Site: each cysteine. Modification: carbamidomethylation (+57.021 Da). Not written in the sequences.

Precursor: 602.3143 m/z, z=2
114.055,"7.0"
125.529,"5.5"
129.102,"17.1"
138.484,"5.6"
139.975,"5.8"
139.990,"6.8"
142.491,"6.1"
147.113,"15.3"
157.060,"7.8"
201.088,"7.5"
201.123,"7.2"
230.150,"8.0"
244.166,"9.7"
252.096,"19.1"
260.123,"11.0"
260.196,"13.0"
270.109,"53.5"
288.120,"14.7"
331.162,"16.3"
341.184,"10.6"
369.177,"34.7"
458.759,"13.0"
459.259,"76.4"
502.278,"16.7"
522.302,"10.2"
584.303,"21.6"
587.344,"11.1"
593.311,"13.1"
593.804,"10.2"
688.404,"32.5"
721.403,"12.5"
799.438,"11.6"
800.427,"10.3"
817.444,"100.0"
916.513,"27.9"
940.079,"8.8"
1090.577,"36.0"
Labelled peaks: 147.113 is y1 +K, 459.259 is y5, 688.404 is y7 +TK, 817.444 is y8 +E, 916.513 is y9 +V, 458.759 is y9²⁺, 502.278 is y10²⁺ +S, 1090.577 is y11 +S, 114.055 is b1 +(ac)-A, 201.088 is b2 +S, 288.120 is b3 +S, 129.102 is y1-H2O, 799.438 is y8-H2O, 270.109 is b3-H2O, 369.177 is b4-H2O, 260.123 is a3, 593.311 is precursor-H2O²⁺, 593.804 is precursor-NH3²⁺, 230.150 is internal-TK
Proposed peptide: (ac)-ASSVETKPGASK [0.85]
Modified residues: acetylation on the N-terminus
Precursor mass error: -0.2 ppm
Precursor neutral mass: 1202.614 Da
Stretches of unproven order: T6-K7, P8-S11

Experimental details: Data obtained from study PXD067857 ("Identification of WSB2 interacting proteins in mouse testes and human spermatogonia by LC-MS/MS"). Species in the dataset: Homo sapiens and Mus musculus. The study identifies proteins interacting with WSB2 in mouse testes and in a human spermatogonia cell line. Lysates were immunoprecipitated with an anti-WSB2 antibody or control IgG and the co-precipitated proteins identified by label-free LC-MS/MS. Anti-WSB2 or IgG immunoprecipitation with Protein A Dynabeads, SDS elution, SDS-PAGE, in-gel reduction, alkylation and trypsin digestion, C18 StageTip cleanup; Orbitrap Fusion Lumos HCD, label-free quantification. Sample details: material: spermatogonia cell line lysate; treatment: anti-WSB2 pull-down. Digest: trypsin. Instrument used: Orbitrap Fusion Lumos. Where isotope peaks gave a fragment's charge, it was converted to its singly charged m/z.